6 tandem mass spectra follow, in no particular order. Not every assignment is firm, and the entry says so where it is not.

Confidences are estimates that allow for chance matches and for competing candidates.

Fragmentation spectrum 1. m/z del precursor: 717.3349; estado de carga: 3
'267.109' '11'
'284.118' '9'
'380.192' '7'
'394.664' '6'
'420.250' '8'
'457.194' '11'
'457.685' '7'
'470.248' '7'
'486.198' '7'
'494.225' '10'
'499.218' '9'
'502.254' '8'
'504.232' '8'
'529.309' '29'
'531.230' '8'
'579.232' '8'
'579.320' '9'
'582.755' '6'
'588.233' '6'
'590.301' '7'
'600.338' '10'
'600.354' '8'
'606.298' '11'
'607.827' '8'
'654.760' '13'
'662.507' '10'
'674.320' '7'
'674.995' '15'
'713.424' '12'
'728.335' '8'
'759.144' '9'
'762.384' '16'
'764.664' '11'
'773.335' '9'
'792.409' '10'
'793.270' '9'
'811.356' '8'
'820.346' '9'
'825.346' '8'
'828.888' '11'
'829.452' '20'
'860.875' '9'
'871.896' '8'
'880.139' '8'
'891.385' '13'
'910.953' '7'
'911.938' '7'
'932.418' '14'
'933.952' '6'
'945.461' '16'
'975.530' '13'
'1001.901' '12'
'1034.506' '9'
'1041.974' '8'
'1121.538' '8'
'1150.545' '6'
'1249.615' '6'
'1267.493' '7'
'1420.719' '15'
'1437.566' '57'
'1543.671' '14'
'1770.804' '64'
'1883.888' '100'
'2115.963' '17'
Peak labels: 267.109 (b2) | 380.192 (b3) | 529.309 (y5) | 579.232 (b10-H2O 2+) | 588.233 (b10 2+) | 590.301 (b5-NH3) | 600.354 (y6) | 606.298 (y11 2+) | 674.320 (y18 3+) | 713.424 (y7) | 811.356 (b14 2+) | 828.888 (y15 2+) | 933.952 (y17-NH3 2+) | 975.530 (y9) | 1437.566 (b12) | 1543.671 (y14) | 1770.804 (y16) | 1883.888 (y17)
First choice: EHINLGC[+57.0215]DVDFDIAGPSIR + a sodium ion in place of a proton (+21.982 Da) (site open)
Confidence: 0.90

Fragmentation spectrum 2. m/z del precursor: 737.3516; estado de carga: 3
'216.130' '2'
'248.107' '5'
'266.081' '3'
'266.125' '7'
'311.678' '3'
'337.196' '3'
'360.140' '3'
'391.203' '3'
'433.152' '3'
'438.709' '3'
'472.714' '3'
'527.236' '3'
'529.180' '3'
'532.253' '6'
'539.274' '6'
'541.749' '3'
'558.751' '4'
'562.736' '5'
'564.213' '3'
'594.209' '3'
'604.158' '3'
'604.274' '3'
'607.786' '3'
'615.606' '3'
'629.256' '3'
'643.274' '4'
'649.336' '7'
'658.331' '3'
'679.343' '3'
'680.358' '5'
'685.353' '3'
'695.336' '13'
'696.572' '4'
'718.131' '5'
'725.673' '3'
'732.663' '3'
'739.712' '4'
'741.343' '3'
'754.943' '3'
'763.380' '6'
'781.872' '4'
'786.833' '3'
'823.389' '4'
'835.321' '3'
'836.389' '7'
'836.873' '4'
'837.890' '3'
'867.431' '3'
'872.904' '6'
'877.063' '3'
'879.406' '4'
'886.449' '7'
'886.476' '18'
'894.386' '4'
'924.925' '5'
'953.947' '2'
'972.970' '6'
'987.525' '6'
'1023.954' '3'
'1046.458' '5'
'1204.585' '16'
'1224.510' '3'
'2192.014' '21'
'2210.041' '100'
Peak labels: 216.130 (y2-H2O) | 266.125 (b3) | 532.253 (b11 2+) | 539.274 (y5) | 649.336 (b7) | 658.331 (y6-H2O) | 763.380 (b8) | 836.389 (b16 2+) | 886.476 (y8) | 972.970 (y18 2+) | 987.525 (y9) | 1023.954 (b20-NH3 2+) | 1046.458 (b11-NH3) | 1204.585 (y11) | 2210.041 (precursor)
First choice: GAHVNAVNQN[+0.9840]GC[+57.0215]TPLHYAASK
Confidence: 0.80
Other possibilities: GAHVNAVNQ[+0.9840]NGC[+57.0215]TPLHYAASK (confidence 0.05); anything else (confidence 0.15)
These differ only in where the modification sits.

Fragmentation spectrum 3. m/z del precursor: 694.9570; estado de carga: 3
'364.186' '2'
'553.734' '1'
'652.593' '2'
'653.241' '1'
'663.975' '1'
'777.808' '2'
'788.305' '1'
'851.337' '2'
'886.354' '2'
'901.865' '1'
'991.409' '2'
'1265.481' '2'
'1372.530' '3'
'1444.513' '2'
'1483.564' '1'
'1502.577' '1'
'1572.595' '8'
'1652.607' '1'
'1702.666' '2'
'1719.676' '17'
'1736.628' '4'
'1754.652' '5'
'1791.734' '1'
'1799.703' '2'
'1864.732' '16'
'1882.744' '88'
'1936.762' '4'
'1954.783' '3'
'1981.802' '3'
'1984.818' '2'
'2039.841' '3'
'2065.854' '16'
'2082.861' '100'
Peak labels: -
First choice: no peptide assigned

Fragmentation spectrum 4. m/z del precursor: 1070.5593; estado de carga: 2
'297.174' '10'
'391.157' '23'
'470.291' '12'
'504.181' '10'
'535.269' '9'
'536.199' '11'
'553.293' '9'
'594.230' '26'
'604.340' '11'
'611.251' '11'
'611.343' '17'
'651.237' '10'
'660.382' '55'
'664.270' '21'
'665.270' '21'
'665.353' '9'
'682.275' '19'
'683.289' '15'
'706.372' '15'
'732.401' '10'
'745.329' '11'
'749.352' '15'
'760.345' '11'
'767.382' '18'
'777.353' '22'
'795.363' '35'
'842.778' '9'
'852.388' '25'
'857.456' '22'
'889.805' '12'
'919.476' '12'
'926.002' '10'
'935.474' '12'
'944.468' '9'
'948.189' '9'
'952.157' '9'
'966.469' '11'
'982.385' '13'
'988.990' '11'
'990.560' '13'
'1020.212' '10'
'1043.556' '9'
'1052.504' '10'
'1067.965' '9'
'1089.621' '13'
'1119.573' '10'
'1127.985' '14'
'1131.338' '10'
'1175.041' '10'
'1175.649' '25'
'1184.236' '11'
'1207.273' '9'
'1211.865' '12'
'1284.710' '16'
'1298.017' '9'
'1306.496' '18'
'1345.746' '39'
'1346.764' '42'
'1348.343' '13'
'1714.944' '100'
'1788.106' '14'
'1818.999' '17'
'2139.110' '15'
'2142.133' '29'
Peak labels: 391.157 (b4-H2O) | 611.251 (b5) | 660.382 (y6) | 664.270 (b6-H2O) | 682.275 (b6) | 777.353 (b7-H2O) | 795.363 (b7) | 852.388 (b8) | 1052.504 (b10) | 1175.649 (y11) | 1345.746 (y13) | 1714.944 (y16-NH3) | 1818.999 (y17)
First choice: GYTSW[+15.9949]AIGLSVTDIAESILK
Confidence: 0.40
Other possibilities: anything else (confidence 0.60)

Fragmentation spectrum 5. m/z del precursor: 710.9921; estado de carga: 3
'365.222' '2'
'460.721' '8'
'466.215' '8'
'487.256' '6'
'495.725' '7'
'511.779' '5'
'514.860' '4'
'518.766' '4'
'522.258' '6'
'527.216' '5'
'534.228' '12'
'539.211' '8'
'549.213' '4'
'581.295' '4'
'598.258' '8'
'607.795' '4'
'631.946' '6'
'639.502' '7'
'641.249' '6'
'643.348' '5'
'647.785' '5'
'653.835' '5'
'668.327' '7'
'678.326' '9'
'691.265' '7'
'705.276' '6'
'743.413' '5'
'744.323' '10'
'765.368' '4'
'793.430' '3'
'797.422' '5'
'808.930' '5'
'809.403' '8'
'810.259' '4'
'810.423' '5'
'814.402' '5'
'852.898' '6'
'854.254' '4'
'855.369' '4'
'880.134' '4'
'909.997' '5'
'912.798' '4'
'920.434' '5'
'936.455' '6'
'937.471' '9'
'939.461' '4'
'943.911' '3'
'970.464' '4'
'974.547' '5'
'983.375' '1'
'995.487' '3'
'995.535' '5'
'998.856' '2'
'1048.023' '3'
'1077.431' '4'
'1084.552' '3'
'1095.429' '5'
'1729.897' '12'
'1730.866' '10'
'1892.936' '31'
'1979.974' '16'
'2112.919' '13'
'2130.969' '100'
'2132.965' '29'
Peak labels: 365.222 (y3) | 460.721 (y8-NH3 2+) | 518.766 (y9 2+) | 539.211 (b9-H2O 2+) | 581.295 (y5) | 743.413 (y13 2+) | 809.403 (y7) | 854.254 (b7) | 920.434 (y8-NH3) | 937.471 (y8) | 1077.431 (b9-H2O) | 1095.429 (b9) | 1729.897 (y15) | 1892.936 (y16) | 1979.974 (y17) | 2130.969 (precursor)
First choice: C[+47.9847]SYDEHAKLVQEVTDFAK
Confidence: 0.85
Other possibilities: anything else (confidence 0.15)
Modified residues: trioxidation on C1
Formula: C91H139N23O34S

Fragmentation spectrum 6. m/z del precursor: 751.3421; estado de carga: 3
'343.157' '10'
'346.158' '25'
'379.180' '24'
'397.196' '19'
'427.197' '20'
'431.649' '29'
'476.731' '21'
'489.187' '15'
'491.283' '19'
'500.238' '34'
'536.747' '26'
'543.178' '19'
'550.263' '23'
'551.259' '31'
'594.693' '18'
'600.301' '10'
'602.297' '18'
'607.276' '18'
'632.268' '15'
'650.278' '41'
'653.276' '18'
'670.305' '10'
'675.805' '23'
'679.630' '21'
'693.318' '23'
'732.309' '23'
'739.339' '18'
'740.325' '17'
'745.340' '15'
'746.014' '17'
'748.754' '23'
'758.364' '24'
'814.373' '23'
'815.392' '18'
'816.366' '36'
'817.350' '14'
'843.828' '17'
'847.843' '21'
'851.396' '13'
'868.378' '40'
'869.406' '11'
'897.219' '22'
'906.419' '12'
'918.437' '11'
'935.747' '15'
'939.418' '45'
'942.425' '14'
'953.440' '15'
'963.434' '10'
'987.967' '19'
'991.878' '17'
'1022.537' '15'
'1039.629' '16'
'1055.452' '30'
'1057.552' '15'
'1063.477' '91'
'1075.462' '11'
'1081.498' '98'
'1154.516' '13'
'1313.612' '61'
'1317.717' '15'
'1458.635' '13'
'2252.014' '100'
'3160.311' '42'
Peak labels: 346.158 (b3) | 379.180 (b6 2+) | 500.238 (int. PSTVD) | 550.263 (b10 2+) | 632.268 (y5-H2O) | 650.278 (y5) | 739.339 (b6-H2O) | 740.325 (b6-NH3) | 745.340 (precursor-H2O 3+) | 814.373 (b7) | 868.378 (y7) | 939.418 (y8) | 1081.498 (b10-H2O) | 1313.612 (b12) | 2252.014 (precursor)
First choice: AHHWPQGPSTVDAAFSWDDK
Confidence: 0.90
Modified residues: none
Formula: C102H138N28O31
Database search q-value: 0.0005

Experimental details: This sample is of Mus musculus origin. Proteolysis was carried out with trypsin. The experiment used timsTOF Pro as its mass spectrometer. Processing: isotope clusters collapsed and converted to charge 1; other peaks left as measured.